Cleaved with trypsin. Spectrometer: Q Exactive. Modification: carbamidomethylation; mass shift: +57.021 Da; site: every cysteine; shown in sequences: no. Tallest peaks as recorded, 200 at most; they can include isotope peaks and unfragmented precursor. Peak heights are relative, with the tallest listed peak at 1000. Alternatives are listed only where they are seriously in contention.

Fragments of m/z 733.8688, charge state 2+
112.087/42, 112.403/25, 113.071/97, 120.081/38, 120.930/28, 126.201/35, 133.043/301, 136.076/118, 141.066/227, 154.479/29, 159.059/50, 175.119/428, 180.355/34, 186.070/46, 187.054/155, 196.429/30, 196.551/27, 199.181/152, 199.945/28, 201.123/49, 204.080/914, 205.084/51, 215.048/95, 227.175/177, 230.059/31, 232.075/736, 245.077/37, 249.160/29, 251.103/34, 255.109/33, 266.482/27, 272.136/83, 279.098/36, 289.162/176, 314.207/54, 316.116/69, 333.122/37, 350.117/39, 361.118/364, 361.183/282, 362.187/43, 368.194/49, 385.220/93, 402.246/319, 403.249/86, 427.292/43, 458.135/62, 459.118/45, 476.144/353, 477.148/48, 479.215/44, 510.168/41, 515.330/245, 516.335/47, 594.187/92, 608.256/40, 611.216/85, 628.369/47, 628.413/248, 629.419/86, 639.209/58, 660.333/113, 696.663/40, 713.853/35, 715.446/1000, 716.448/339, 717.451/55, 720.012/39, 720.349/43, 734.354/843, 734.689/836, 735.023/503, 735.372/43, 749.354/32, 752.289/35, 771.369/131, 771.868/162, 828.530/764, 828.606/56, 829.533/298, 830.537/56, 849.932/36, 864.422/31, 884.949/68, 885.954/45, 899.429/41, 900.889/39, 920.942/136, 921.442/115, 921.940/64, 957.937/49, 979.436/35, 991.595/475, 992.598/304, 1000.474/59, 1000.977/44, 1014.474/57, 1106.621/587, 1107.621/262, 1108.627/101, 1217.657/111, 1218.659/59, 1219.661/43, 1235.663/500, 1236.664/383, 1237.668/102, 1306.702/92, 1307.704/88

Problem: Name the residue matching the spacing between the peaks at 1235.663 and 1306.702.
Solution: The interval measures 71.039 and matches alanine (A), residue mass 71.037.

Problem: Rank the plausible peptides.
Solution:
1) CAEDYLSLILNR	99%

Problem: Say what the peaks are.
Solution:
m/z 112.087: Imm-R-NH3
m/z 133.043: a1
m/z 136.076: Imm-Y
m/z 175.119: y1
m/z 199.181: internal-LI-CO
m/z 201.123: internal-LS
m/z 204.080: a2
m/z 205.084: a2 isotope
m/z 227.175: internal-LI
m/z 232.075: b2
m/z 245.077: internal-ED
m/z 251.103: internal-DY-CO
m/z 272.136: y2-NH3
m/z 279.098: internal-DY
m/z 289.162: y2
m/z 314.207: internal-LSL
m/z 316.116: internal-AED
m/z 333.122: a3
m/z 361.118: b3
m/z 385.220: y3-NH3
m/z 402.246: y3
m/z 403.249: y3 isotope
m/z 427.292: internal-LSLI
m/z 458.135: b4-H2O
m/z 476.144: b4
m/z 477.148: b4 isotope
m/z 479.215: internal-DYLS
m/z 515.330: y4
m/z 516.335: y4 isotope
m/z 611.216: a5
m/z 628.413: y5
m/z 629.419: y5 isotope
m/z 639.209: b5
m/z 715.446: y6
m/z 716.448: y6 isotope
m/z 717.451: y6 2nd isotope
m/z 752.289: b6
m/z 828.530: y7
m/z 829.533: y7 isotope
m/z 830.537: y7 2nd isotope
m/z 991.595: y8
m/z 992.598: y8 isotope
m/z 1106.621: y9
m/z 1107.621: y9 isotope
m/z 1108.627: y9 2nd isotope
m/z 1217.657: y10-H2O
m/z 1218.659: y10-H2O isotope
m/z 1219.661: y10-H2O 2nd isotope
m/z 1235.663: y10
m/z 1236.664: y10 isotope
m/z 1237.668: y10 2nd isotope
m/z 1306.702: y11
m/z 1307.704: y11 isotope

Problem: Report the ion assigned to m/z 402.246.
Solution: m/z 402.246 represents y3, namely the last 3 residues (LNR), charge 1+.

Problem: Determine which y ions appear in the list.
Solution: y1, y2, y3, y4, y5, y6, y7, y8, y9, y10 and y11.